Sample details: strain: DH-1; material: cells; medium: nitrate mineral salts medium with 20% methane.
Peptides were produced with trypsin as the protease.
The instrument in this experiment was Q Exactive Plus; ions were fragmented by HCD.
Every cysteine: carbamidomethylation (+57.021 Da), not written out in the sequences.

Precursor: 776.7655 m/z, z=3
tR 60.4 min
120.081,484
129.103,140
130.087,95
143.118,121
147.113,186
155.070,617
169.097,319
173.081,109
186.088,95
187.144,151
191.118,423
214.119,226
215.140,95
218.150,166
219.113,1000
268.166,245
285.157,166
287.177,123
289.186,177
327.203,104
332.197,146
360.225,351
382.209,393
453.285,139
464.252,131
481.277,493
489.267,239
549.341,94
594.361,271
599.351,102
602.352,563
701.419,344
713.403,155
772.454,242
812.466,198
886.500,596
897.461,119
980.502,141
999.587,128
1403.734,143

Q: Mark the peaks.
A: y(1) 147.113, y(2) 218.150, y(3) 289.186, y(4) 360.225, y(5) 489.267, y(6) 602.352, y(7) 701.419, y(8) 772.454, y(9) 886.500, y(10) 999.587, y(14) 1403.734, b(2) 219.113, b(3) 332.197, b(6) 599.351, b(7) 713.403, b(8) 812.466, y(1)-H2O 129.103, y(1)-NH3 130.087, a(2) 191.118, internal PA 169.097, internal NA 186.088, internal TI-CO 187.144, internal VN 214.119, internal TI 215.140, internal PAV 268.166, internal AVN 285.157, internal NVI 327.203, internal PAVN 382.209, internal PAVNV 481.277, internal PAVNVI 594.361, F immonium 120.081

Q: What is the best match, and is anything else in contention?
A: FALPAVNVISTDTINAVLEAAAK (confidence 99%)